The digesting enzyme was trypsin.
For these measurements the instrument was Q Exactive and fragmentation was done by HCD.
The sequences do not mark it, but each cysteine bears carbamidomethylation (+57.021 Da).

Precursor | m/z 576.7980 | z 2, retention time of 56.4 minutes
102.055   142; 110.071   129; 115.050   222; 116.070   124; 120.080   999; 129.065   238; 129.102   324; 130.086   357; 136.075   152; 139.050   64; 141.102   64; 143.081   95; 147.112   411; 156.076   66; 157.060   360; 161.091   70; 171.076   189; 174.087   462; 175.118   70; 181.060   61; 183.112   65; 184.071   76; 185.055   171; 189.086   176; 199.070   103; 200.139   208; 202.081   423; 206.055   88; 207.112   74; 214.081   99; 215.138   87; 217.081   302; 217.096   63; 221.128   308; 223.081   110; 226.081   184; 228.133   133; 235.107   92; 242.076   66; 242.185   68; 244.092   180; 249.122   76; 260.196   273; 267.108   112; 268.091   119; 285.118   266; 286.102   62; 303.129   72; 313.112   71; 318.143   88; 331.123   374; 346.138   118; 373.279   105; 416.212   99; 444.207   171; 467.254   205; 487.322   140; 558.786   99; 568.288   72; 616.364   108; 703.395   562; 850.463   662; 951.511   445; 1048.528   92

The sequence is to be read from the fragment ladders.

Converting the precursor at m/z 576.7980 (2+) to neutral mass gives 1151.581 Da.

y series (read from the C-terminus; start 19.018, water plus a proton):
y1 147.112: +128.094 = K
y2 260.196: +113.084 = L/I
y3 373.279: +113.083 = L/I
y4 487.322: +114.043 = N
y5 616.364: +129.042 = E
y6 703.395: +87.031 = S
y7 850.463: +147.068 = F
y8 951.511: +101.048 = T
End of the y ladder to MH+: 201.08 = possibly N + S (order not shown)

Stepping through the b ions from the N-terminus, beginning from a proton (1.007):
b2 202.081: +201.074 = possibly N + S (order not shown)
b3 303.129: +101.048 = T

So far the sequence reads [201.074]TFSENLLK, with masses in place of the unread parts. Leu and Ile weigh the same, so both are written L.

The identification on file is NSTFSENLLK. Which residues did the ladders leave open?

The gap of 201.074 is NS, calculated 201.075.
Whole peptide: calculated 1151.582 Da, measured 1151.581.

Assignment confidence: almost certain, 99%
Assignments:
| m/z | ion |
|---|---|
| 102.055 | immonium E |
| 120.080 | immonium F |
| 129.102 | y1-H2O+ |
| 130.086 | y1-NH3+ |
| 147.112 | y1+ |
| 161.091 | internal ST-CO |
| 171.076 | internal ST-H2O |
| 174.087 | a2+ |
| 184.071 | b2-H2O+ |
| 185.055 | b2-NH3+ |
| 189.086 | internal ST |
| 199.070 | internal SE-H2O |
| 200.139 | internal NL-CO |
| 202.081 | b2+ |
| 207.112 | internal FS-CO |
| 217.081 | internal SE |
| 217.096 | internal FS-H2O |
| 221.128 | internal TF-CO |
| 226.081 | internal EN-H2O |
| 228.133 | internal NL |
| 235.107 | internal FS |
| 242.185 | y2-H2O+ |
| 244.092 | internal EN |
| 249.122 | internal TF |
| 260.196 | y2+ |
| 285.118 | b3-H2O+ |
| 286.102 | b3-NH3+ |
| 303.129 | b3+ |
| 313.112 | internal SEN-H2O |
| 331.123 | internal SEN |
| 373.279 | y3+ |
| 444.207 | internal SENL |
| 467.254 | y8-H2O++ |
| 487.322 | y4+ |
| 568.288 | precursor-NH3++ |
| 616.364 | y5+ |
| 703.395 | y6+ |
| 850.463 | y7+ |
| 951.511 | y8+ |